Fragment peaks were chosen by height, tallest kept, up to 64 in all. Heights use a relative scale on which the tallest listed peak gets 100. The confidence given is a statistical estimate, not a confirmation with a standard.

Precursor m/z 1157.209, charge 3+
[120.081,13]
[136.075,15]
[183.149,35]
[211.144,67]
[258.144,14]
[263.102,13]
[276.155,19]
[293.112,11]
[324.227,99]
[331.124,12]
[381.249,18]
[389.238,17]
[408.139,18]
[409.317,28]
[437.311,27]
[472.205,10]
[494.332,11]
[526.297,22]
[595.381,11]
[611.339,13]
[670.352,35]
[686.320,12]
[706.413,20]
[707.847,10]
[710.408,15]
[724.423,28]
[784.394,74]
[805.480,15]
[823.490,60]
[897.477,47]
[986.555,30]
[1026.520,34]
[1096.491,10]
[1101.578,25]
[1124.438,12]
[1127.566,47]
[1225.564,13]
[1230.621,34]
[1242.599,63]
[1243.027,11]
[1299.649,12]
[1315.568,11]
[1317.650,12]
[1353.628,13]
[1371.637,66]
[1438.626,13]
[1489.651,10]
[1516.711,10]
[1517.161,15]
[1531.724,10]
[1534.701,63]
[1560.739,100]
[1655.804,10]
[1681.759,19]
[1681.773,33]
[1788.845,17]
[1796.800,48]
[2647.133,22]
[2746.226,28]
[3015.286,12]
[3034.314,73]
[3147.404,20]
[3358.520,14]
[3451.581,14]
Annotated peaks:
ion	m/z
y2	276.155
y3	389.238
y4	526.297
y6	670.352
y7	784.394
y8	897.477
y9	1026.520
y10	1127.566
y11	1242.599
y12	1371.637
y12^2+	686.320
y13	1534.701
y14	1681.773
y15	1796.800
y22	2647.133
y26^2+	1517.161
b2	211.144
b3	324.227
b4	437.311
b5	494.332
b6	595.381
b7	724.423
b8	823.490
b9	986.555
b10	1101.578
b11	1230.621
b12	1317.650
b14	1560.739
b16	1788.845
y2-18	258.144
y11-17	1225.564
y12-18	1353.628
y26-18	3015.286
b7-18	706.413
b8-18	805.480
b12-18	1299.649
b15-18	1655.804
a2	183.149
a4	409.317
internal-DF	263.102
internal-YE	293.112
internal-ESN	331.124
internal-PIIG	381.249
internal-YDE	408.139
internal-NEID	472.205
internal-PIIGTE	611.339
immonium F	120.081
immonium Y	136.075
Best match: LPIIGTEVYDESNEIDFYEDTEINGSHIEK
Chance of being right: 70%
Alternatives: PLIIGTEVYDESNEIDFYEDTEINGSHIEK [25%]
The order of two neighbouring residues is in doubt.
Precursor neutral mass: 3468.605 Da

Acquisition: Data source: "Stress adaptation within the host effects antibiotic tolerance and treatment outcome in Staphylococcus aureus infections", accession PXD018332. Material from Staphylococcus aureus was analysed. The study asks how host-mediated stress (acidic pH, neutrophils, murine abscesses) and antibiotic treatment promote antibiotic-tolerant persisters in Staphylococcus aureus. Proteomics of insoluble protein fractions was used to link protein aggregation with dormancy and regrowth. Recorded for this sample: extract: insoluble protein fraction, trypsin digest. The peptides result from digestion with trypsin. MS used: Q Exactive.